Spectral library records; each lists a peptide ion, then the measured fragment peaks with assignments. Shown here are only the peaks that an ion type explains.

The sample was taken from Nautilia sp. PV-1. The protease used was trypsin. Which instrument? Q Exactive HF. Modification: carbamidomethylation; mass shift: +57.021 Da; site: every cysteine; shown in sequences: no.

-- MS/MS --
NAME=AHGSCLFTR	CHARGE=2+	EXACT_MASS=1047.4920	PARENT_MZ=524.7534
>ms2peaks
(840.402, 100.0) "y7"; (209.103, 46.2) "b2"; (110.071, 26.4) "H immonium"; (489.234, 26.0) "y8^2+"; (181.108, 21.8) "a2"
(783.380, 16.2) "y6"; (175.119, 10.5) "y1"; (195.087, 8.7) "internal HG"; (480.230, 6.1) "y8-H2O^2+"; (696.347, 6.0) "y5"
(822.389, 5.4) "y7-H2O"; (536.318, 5.0) "y4"; (120.081, 2.9) "F immonium"; (266.125, 2.8) "b3"; (248.113, 2.3) "b3-H2O"
(423.234, 2.2) "y3"; (167.093, 2.0) "internal HG-CO"; (158.092, 1.9) "y1-NH3"; (406.208, 1.9) "y3-NH3"; (276.167, 1.5) "y2"
Assignment confidence: near certain